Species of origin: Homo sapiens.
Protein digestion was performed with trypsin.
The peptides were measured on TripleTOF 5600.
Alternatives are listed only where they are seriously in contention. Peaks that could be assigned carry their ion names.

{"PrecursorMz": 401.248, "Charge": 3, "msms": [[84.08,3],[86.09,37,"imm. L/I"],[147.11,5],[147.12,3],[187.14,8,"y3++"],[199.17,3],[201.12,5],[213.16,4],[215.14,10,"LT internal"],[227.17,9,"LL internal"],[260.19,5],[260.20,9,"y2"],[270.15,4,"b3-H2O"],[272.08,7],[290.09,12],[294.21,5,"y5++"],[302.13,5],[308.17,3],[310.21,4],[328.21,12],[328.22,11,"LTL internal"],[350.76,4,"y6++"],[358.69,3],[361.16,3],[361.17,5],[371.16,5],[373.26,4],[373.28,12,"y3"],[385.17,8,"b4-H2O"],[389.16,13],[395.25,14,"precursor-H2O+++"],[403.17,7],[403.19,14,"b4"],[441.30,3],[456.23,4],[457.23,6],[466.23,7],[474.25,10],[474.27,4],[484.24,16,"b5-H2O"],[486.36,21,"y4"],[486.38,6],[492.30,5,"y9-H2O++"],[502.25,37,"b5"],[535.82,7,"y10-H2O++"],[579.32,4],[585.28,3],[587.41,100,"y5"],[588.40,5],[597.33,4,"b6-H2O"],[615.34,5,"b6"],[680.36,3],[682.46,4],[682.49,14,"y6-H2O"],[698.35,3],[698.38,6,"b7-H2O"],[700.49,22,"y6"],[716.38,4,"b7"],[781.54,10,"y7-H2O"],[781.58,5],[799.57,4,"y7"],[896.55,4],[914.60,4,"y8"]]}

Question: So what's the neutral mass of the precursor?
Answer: Neutral mass: 1200.722 Da; formula: (m/z − 1.00728) × 3.

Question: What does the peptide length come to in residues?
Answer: The peptide is 11 residues long.

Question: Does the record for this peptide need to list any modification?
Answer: Negative.

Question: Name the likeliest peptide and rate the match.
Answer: LSSDVLTLLIK - secure

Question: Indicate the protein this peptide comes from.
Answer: Lon protease homolog, mitochondrial (LONP1, P36776), residues 691 to 701.

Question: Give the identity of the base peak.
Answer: What appears at m/z 587.41 is y5, namely the last 5 residues (TLLIK), charge 1+.

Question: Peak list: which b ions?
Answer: b4, b5, b6 and b7.

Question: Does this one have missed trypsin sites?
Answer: None present.